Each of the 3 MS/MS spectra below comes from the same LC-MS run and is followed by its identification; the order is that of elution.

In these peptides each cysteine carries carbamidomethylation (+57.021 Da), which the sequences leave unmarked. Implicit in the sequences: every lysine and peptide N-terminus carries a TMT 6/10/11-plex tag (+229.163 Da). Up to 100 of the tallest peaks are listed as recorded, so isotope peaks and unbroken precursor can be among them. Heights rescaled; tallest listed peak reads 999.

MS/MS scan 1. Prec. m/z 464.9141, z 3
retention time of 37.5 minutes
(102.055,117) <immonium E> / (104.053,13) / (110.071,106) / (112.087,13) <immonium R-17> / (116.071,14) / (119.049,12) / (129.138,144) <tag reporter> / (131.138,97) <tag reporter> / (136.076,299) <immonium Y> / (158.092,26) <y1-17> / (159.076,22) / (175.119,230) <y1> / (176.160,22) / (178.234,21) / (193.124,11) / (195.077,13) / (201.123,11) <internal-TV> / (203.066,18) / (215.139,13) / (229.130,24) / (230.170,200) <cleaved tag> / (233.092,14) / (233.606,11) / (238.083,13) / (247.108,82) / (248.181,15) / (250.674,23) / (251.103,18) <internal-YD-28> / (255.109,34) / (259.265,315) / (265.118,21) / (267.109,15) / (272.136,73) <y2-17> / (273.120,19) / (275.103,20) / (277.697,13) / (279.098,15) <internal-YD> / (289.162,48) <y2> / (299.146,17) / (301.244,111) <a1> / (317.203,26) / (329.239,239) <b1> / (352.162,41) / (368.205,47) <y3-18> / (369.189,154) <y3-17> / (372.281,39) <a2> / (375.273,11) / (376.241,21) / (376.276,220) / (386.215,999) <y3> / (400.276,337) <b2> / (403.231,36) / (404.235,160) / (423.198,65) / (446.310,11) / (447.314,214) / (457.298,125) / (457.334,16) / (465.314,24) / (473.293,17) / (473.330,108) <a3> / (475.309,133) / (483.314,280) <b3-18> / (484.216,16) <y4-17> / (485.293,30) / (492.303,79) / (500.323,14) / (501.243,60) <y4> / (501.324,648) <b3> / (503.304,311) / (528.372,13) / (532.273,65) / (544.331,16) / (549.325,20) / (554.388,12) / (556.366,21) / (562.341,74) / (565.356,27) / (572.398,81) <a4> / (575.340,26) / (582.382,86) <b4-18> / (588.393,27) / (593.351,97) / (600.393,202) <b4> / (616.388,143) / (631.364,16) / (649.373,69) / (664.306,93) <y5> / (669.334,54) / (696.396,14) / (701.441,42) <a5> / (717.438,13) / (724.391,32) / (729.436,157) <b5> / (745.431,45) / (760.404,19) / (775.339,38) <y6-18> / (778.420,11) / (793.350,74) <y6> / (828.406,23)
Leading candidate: VATVEYDPNR
How sure: secure, 99%
Modified residues: only the fixed ones; Error: -3.1 ppm; Taxon: Bacillus subtilis
Likely interfering peptide: SSVLESDAK, 3+, precursor 465.27. Ions: y1 376.276, b2 404.235, y2 447.314, b3 503.304, y3 562.341, b4 616.388, y4 649.373, b5 745.431, y5 778.420

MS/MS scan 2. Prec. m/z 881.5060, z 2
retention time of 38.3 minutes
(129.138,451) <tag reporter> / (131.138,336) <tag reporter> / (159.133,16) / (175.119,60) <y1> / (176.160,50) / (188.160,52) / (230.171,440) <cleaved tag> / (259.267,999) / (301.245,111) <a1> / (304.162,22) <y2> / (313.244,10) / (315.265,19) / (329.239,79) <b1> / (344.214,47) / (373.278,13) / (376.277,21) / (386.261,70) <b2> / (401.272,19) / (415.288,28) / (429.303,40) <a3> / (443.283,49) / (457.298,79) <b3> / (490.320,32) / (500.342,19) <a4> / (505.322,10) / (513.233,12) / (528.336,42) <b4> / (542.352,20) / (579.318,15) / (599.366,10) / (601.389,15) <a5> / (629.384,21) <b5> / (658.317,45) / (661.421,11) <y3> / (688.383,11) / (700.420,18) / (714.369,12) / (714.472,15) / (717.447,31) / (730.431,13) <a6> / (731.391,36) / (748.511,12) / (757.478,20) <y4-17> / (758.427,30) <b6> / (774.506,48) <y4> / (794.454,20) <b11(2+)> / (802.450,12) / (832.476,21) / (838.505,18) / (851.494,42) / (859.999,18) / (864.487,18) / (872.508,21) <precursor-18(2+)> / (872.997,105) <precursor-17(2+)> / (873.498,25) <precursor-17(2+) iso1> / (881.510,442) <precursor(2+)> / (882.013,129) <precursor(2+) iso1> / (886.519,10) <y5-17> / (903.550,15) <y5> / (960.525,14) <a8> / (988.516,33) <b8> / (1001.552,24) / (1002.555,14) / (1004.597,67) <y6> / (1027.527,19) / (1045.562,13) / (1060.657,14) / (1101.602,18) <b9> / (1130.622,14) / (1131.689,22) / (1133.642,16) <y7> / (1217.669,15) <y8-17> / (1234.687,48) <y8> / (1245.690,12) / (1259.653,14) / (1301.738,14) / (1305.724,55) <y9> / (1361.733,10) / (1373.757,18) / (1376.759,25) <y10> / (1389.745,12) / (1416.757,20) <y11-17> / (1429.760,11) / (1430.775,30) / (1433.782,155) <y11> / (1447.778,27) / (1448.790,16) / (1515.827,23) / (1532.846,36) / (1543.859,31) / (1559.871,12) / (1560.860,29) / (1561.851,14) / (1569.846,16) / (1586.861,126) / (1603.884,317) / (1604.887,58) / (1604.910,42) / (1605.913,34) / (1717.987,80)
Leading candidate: VGAATETELKER
How sure: secure, 99%
Modified residues: only the fixed ones; Error: -3.6 ppm; Taxon: Bacillus subtilis

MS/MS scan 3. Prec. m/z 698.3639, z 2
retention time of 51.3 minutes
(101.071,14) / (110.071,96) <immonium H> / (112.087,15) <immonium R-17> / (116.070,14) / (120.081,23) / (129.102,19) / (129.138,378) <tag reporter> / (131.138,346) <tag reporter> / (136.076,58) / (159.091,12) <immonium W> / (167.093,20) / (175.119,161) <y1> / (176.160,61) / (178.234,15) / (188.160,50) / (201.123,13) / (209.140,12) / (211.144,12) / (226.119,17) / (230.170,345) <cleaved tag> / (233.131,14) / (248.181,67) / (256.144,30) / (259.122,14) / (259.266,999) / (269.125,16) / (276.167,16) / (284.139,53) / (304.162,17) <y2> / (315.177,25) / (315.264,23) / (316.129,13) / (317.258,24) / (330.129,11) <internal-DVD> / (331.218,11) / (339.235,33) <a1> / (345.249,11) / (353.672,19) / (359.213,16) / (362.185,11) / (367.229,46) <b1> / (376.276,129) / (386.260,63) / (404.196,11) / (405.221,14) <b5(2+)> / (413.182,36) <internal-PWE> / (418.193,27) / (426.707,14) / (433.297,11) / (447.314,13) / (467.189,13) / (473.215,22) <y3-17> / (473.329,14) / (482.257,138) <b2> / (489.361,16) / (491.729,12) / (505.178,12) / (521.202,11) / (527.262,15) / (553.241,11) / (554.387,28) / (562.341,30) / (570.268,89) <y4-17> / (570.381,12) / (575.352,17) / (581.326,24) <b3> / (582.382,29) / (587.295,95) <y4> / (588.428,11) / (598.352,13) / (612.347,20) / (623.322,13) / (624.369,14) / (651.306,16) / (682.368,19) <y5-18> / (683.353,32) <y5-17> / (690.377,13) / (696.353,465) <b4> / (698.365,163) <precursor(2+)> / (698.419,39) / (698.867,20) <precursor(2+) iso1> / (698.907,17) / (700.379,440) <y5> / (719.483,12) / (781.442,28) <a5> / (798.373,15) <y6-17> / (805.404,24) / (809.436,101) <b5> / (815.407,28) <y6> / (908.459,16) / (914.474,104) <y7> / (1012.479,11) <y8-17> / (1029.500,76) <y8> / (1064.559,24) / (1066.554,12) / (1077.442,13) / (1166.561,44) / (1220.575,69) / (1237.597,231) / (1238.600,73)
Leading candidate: HDVDLPWER
How sure: secure, 99%
Modified residues: only the fixed ones; Error: -0.9 ppm; Taxon: Bacillus subtilis

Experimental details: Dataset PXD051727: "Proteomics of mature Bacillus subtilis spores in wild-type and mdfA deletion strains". The sample is from Bacillus subtilis PY79. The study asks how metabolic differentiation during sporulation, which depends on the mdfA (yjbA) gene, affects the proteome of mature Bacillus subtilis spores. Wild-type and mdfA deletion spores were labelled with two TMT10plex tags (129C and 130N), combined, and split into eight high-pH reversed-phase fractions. The sample: strain: PY79; material: mature spores; extract: high pH reversed-phase peptide fraction; fraction: 2. Proteins were subjected to digestion with trypsin. Instrument: Orbitrap Fusion.